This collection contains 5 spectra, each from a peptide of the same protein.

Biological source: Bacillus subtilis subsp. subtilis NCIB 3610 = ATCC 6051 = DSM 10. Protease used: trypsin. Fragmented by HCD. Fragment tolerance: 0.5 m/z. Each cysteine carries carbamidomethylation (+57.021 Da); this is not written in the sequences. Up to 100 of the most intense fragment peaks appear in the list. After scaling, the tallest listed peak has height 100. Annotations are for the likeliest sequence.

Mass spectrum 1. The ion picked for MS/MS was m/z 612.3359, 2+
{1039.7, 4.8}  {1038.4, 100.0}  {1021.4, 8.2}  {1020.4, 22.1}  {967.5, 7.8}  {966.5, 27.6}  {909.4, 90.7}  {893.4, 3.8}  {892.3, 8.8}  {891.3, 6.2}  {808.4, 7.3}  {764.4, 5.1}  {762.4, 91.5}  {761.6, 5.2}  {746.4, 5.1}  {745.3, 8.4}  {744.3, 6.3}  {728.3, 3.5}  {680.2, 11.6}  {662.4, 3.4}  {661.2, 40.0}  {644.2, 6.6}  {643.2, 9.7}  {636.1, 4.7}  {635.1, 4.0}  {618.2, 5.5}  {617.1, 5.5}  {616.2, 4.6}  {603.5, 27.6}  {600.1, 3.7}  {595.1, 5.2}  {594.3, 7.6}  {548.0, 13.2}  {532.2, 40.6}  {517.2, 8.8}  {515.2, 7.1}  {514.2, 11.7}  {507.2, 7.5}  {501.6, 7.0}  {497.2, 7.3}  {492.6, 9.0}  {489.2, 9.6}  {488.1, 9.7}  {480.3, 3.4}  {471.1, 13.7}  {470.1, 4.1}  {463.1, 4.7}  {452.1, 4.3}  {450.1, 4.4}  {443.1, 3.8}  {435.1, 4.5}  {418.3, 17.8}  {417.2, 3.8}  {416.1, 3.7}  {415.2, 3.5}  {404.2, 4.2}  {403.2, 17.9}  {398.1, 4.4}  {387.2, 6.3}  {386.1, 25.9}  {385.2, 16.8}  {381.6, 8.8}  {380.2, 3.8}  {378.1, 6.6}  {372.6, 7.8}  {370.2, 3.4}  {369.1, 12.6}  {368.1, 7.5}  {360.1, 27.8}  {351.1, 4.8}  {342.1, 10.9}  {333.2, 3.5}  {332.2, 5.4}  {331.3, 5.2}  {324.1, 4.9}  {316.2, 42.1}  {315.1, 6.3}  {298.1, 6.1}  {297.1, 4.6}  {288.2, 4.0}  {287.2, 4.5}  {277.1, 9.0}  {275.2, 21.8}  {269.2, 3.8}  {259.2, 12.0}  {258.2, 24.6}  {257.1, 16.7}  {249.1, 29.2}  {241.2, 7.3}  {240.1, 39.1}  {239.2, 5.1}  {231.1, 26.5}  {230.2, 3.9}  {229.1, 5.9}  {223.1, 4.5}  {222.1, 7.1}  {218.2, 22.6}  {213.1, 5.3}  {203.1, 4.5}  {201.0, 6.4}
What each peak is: [(218.2, "y2"), (331.3, "y3"), (418.3, "y4"), (517.2, "y5"), (808.4, "y7"), (909.4, "y8"), (966.5, "y9"), (548.0, "y10++"), (258.2, "b2"), (315.1, "b3"), (240.1, "b2-H2O"), (297.1, "b3-H2O"), (298.1, "b3-NH3"), (398.1, "b4-H2O"), (287.2, "a3"), (603.5, "prec-H2O++"), (967.5, "y9 13C")]
Call: EKGTQYVSIAK, probability 99%

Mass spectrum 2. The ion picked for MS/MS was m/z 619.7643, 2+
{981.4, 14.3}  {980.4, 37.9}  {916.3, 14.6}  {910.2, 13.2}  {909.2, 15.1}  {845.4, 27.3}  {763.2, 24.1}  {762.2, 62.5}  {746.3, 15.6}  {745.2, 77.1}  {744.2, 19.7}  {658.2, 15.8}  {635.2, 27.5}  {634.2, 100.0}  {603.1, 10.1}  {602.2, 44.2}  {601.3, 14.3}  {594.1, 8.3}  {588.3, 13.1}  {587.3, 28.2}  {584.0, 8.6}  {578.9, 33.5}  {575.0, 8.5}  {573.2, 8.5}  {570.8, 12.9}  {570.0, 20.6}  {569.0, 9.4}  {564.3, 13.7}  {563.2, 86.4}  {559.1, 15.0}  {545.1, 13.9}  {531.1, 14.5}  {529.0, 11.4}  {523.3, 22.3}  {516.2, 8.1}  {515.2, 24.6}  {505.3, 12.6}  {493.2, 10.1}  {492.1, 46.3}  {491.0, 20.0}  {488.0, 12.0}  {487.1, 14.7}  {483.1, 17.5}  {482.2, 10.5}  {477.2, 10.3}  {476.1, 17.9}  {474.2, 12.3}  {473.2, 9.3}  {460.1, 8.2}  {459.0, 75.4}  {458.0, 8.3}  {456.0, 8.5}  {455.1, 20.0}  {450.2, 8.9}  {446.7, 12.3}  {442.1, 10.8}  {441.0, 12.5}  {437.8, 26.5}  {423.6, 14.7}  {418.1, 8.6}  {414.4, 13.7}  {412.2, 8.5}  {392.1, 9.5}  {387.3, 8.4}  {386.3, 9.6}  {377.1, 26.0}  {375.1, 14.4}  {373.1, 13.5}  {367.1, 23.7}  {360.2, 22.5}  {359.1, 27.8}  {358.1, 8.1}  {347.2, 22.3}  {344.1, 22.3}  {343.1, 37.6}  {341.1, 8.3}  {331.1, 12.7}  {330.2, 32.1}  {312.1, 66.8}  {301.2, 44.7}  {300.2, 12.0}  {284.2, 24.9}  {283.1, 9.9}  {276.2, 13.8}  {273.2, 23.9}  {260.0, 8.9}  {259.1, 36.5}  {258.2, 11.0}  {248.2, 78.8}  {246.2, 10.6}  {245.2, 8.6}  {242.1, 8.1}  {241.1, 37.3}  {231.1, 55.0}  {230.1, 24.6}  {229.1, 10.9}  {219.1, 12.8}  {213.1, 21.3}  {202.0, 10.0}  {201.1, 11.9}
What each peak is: [(248.2, "y2"), (377.1, "y3"), (492.1, "y4"), (563.2, "y5"), (634.2, "y6"), (762.2, "y7"), (909.2, "y8"), (980.4, "y9"), (259.1, "b2"), (330.2, "b3"), (241.1, "b2-H2O"), (312.1, "b3-H2O"), (459.0, "b4-H2O"), (587.3, "b5-H2O"), (658.2, "b6-H2O"), (231.1, "a2"), (460.1, "b4-H2O 13C"), (493.2, "y4 13C"), (564.3, "y5 13C"), (588.3, "b5-H2O 13C"), (635.2, "y6 13C"), (763.2, "y7 13C"), (981.4, "y9 13C")]
Call: EEAM[Oxidation]QAADETK, probability 99%

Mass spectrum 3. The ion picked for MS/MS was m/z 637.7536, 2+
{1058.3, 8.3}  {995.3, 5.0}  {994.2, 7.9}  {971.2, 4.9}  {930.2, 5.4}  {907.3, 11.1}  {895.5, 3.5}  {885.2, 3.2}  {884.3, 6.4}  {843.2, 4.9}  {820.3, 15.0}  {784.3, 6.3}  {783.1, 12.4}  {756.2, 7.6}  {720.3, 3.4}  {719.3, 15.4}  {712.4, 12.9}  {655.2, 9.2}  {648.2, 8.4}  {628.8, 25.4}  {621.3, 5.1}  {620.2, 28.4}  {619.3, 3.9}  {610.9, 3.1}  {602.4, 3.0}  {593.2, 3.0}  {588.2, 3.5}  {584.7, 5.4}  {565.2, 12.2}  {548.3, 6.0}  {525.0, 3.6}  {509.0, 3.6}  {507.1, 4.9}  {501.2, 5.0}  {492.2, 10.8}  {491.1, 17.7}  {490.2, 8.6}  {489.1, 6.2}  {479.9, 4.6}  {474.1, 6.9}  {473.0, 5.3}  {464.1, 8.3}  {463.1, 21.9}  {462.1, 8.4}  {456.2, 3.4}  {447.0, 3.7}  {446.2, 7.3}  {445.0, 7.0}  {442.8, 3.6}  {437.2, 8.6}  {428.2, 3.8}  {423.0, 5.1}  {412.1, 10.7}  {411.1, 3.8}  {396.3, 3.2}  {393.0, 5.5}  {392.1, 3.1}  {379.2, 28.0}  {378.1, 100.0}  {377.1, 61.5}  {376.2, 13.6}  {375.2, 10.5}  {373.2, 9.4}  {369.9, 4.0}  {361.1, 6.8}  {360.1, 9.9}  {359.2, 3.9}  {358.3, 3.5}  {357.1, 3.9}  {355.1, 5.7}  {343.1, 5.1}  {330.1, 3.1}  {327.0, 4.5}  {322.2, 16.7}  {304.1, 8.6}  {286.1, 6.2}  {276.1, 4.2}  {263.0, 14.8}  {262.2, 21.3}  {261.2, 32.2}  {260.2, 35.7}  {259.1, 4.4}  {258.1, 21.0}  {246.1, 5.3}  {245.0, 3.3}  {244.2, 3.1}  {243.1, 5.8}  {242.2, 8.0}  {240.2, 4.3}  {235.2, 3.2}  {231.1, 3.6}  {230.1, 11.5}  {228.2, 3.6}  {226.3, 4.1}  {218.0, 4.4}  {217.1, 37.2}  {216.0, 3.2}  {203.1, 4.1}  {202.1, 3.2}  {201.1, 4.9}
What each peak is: [(322.2, "y2"), (437.2, "y3"), (565.2, "y4"), (712.4, "y5"), (884.3, "y7"), (1058.3, "y9"), (217.1, "b2"), (304.1, "b3"), (492.2, "b5"), (286.1, "b3-H2O"), (373.2, "b4-H2O"), (474.1, "b5-H2O"), (820.3, "b8-H2O"), (276.1, "a3"), (628.8, "prec-H2O++"), (885.2, "y7 13C")]
Call: TDSSTAM[Oxidation]QDM[Oxidation]R, probability 99%

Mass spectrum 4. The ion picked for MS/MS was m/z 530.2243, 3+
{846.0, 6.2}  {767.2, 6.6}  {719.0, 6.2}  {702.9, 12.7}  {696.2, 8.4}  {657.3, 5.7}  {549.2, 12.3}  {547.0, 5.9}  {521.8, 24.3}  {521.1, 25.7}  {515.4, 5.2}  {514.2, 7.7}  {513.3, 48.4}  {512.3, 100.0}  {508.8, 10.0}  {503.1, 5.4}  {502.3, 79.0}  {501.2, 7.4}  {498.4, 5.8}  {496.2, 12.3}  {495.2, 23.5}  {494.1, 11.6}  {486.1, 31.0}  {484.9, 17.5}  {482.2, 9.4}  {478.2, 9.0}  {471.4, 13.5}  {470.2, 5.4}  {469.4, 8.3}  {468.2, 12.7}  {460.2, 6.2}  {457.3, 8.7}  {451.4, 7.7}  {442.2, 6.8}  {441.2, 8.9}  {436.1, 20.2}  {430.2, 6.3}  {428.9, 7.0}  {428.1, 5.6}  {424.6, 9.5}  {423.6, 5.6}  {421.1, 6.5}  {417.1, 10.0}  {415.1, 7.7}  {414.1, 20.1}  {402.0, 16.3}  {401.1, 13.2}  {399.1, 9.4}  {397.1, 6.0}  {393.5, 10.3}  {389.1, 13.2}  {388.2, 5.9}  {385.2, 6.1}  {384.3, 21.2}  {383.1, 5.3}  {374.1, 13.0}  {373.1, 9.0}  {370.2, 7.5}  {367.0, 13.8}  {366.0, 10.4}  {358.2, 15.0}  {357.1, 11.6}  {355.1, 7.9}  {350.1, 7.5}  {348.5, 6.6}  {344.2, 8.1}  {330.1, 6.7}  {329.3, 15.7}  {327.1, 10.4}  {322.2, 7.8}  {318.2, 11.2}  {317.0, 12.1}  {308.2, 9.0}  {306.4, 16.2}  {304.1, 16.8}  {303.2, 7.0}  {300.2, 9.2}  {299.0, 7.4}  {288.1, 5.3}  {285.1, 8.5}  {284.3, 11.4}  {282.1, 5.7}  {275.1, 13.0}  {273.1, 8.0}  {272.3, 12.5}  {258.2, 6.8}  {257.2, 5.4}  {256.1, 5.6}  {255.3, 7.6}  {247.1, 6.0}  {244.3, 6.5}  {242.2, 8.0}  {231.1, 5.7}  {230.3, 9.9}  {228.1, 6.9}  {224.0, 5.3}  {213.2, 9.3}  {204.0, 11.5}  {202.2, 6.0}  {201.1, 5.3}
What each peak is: [(421.1, "y3"), (549.2, "y4"), (696.2, "y5"), (767.2, "y6"), (478.2, "y8++"), (521.8, "y9++"), (303.2, "a3")]
Call: SDKTDSSTAM[Oxidation]QDMR, probability 95%

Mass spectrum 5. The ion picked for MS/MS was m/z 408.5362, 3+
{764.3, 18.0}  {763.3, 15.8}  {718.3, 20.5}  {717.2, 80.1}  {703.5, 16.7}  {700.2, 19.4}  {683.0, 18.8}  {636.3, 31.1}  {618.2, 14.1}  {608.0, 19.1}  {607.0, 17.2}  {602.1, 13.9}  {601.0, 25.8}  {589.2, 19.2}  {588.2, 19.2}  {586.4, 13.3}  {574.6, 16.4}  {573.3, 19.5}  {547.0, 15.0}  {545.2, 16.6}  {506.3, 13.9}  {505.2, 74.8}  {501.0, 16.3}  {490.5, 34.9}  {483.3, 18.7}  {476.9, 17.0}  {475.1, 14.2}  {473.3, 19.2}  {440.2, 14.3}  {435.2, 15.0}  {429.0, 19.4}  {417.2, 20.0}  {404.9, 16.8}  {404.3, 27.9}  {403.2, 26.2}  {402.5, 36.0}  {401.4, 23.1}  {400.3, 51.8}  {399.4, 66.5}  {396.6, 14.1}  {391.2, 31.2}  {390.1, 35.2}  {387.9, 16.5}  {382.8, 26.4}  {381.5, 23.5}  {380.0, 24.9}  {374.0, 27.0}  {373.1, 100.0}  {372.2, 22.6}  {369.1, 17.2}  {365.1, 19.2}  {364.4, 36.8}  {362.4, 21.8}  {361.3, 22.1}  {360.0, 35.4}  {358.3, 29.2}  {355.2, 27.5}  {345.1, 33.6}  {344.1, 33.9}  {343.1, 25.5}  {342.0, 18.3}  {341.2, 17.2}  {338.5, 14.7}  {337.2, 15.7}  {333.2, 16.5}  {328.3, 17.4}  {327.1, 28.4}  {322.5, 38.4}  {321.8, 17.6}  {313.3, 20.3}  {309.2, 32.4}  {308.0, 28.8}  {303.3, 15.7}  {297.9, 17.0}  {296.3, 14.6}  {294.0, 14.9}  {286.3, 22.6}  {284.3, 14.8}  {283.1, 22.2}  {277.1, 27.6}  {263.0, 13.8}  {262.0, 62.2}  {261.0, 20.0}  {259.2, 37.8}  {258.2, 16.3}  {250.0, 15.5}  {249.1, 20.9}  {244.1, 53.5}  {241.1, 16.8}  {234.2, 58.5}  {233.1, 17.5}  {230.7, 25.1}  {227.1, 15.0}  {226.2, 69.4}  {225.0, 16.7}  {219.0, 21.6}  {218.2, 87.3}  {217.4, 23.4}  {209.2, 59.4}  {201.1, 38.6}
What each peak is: [(218.2, "y2"), (333.2, "y3"), (505.2, "y5"), (636.3, "y6"), (764.3, "y7"), (382.8, "y7++"), (440.2, "y8++"), (490.5, "y9++"), (244.1, "b2"), (360.0, "b6++ or b10+++"), (506.3, "y5 13C")]
Call: DKTDKMTADAK, probability 99%

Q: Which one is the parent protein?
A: Uncharacterized protein YtxH (ytxH, P40780).

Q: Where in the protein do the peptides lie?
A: DKTDKMTADAK (50-60), EKGTQYVSIAK (61-71), SDKTDSSTAMQDMR (101-114), TDSSTAMQDMR (104-114), EEAMQAADETK (115-125).

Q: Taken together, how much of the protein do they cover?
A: The coverage comes to 47 of 151 residues, or 31%.